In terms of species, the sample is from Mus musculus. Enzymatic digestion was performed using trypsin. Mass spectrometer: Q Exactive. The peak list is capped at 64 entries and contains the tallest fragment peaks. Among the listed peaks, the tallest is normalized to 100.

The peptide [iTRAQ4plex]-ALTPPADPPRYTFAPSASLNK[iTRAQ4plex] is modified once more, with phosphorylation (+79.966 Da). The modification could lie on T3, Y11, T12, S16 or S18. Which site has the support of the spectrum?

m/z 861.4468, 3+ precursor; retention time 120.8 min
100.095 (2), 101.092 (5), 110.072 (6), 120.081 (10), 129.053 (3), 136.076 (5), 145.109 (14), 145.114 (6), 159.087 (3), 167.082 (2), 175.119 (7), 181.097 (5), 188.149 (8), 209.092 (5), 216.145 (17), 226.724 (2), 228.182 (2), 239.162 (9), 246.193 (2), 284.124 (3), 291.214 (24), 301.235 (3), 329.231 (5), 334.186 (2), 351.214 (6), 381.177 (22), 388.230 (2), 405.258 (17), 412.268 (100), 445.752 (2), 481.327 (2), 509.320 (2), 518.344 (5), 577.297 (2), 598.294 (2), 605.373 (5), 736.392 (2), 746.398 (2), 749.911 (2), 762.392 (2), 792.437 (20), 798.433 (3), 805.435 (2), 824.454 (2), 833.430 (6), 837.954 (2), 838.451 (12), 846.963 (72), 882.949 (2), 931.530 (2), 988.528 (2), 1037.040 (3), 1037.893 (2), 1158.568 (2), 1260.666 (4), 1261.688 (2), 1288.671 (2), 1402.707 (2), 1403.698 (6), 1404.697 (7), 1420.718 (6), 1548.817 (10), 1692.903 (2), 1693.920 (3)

With the modification at T3, the peptide reads [iTRAQ4plex]-ALT[Phospho]PPADPPRYTFAPSASLNK[iTRAQ4plex]. The site that agrees with y13++ at 798.433, y14++ at 846.963 and y18++ at 1037.040 is T3 and not Y11. The site that agrees with y13++ at 798.433, y14++ at 846.963 and b11 at 1403.698 is T3 and not T12. Fits T3, not S16: y13++ at 798.433, y14++ at 846.963 and b11 at 1403.698.

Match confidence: 0.99
Interpreted peaks:
m/z 291.214: y1
m/z 405.258: y2
m/z 518.344: y3
m/z 605.373: y4
m/z 931.530: y8
m/z 749.911: y12++
m/z 798.433: y13++
m/z 1692.903: y14
m/z 846.963: y14++
m/z 988.528: y17++
m/z 1037.040: y18++
m/z 216.145: b1
m/z 329.231: b2
m/z 1403.698: b11
m/z 388.230: y2-NH3
m/z 837.954: y14-H2O++
m/z 838.451: y14-NH3++
m/z 412.268: b3-H3PO4
m/z 509.320: b4-H3PO4
m/z 792.437: b7-H3PO4
m/z 188.149: a1
m/z 301.235: a2
m/z 284.124: internal PAD
m/z 351.214: internal PPR
m/z 381.177: internal PPAD
m/z 762.392: internal PPRYTF
m/z 120.081: imm. F
m/z 136.076: imm. Y
m/z 145.109: tag ion
m/z 1404.697: b11 iso1
m/z 1693.920: y14 iso1